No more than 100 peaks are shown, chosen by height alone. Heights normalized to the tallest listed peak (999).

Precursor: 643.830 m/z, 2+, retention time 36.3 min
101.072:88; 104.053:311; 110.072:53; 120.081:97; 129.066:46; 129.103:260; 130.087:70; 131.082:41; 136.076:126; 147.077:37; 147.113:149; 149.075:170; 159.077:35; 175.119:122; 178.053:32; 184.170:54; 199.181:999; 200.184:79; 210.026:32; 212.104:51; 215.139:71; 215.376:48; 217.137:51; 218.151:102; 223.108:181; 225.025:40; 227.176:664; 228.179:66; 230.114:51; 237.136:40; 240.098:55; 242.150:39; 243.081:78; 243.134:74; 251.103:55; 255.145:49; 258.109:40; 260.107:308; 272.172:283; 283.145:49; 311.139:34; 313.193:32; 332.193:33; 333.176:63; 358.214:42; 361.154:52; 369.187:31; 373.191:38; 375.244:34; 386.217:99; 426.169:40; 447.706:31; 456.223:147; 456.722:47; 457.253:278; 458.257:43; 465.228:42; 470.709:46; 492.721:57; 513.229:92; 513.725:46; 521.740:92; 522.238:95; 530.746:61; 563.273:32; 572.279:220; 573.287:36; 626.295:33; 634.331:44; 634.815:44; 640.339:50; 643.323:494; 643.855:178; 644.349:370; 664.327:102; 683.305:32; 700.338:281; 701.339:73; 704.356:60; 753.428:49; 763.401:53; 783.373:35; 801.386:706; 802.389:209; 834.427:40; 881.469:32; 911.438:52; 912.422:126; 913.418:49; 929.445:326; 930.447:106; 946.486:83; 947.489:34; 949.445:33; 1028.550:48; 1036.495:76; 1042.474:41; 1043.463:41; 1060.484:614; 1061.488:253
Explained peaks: immonium Q (101.072); immonium M (104.053); y1 (175.119); a2 (199.181); a2 M+1 (200.184); NP internal (212.104); b2 (227.176); b2 M+1 (228.179); QT internal (230.114); y2-NH3 (255.145); MQ internal (260.107); y2 (272.172); b3 (358.214); MQT internal (361.154); y3-NH3 (369.187); IMQ internal (373.191); y3 (386.217); y8-H2O(2+) (456.223); y8-H2O(2+) M+1 (456.722); y4 (457.253); y4 M+1 (458.257); y8(2+) (465.228); y9-H2O(2+) (521.740); y9-NH3(2+) (522.238); y9(2+) (530.746); y5 (572.279); y5 M+1 (573.287); y6 (700.338); y6 M+1 (701.339); y7-H2O (783.373); y7 (801.386); y7 M+1 (802.389); y8-H2O (911.438); y8-NH3 (912.422); y8-NH3 M+1 (913.418); y8 (929.445); y8 M+1 (930.447); y9-H2O (1042.474); y9-NH3 (1043.463); y9 (1060.484); y9 M+1 (1061.488)
Proposed sequence: LIMQTQDANPR
Confidence in the match: 99%
Mods: none; Share of listed intensity explained: 62%; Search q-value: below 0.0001; Protein match: ADP/ATP translocase (Esi_0211_0009, D7FR66); Species: Ectocarpus siliculosus

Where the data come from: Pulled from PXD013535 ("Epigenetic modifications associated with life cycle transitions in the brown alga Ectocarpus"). Sample origin: Ectocarpus siliculosus. Recorded for this sample: strain: Ec32; material: histones from isolated nuclei; extract: acid-extracted histones, SDS-PAGE gel band, protease digest. The proteins had been digested by trypsin. MS/MS on Q Exactive HF-X, fragmentation by HCD.